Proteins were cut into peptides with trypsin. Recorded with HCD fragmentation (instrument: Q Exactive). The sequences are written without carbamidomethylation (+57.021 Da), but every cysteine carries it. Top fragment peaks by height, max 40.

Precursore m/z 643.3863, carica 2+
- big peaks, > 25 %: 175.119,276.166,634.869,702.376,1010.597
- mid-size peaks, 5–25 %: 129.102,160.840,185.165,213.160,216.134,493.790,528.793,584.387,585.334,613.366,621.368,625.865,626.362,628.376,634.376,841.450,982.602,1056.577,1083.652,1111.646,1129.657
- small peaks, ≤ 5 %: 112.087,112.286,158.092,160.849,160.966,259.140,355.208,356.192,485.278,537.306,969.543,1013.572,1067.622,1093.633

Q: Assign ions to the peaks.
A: immonium R-NH3 (112.087), y1-NH3 (158.092), y1 (175.119), a2 (185.165), b2 (213.160), int. SK (216.134), y2-NH3 (259.140), y2 (276.166), y8-NH3 2+ (485.278), y8 2+ (493.790), y9-NH3 2+ (528.793), y9 2+ (537.306), b5 (584.387), y10-NH3 2+ (585.334), precursor-H2O 2+ (634.376), precursor-NH3 2+ (634.869), y6 (702.376), y7-NH3 (841.450), y8-NH3 (969.543), a9 (982.602), b9 (1010.597), y9-NH3 (1056.577), a10 (1083.652), b10-H2O (1093.633), b10 (1111.646)

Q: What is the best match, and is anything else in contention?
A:
  VISKRPISETR (confidence 90%)

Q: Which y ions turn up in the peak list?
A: y1, y2, y6, y8 and y9.

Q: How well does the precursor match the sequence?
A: Compared with the calculated m/z (643.3830), the error amounts to +5.2 ppm.

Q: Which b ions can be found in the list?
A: b2, b5, b9 and b10.

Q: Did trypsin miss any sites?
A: Yes, 1: after K4.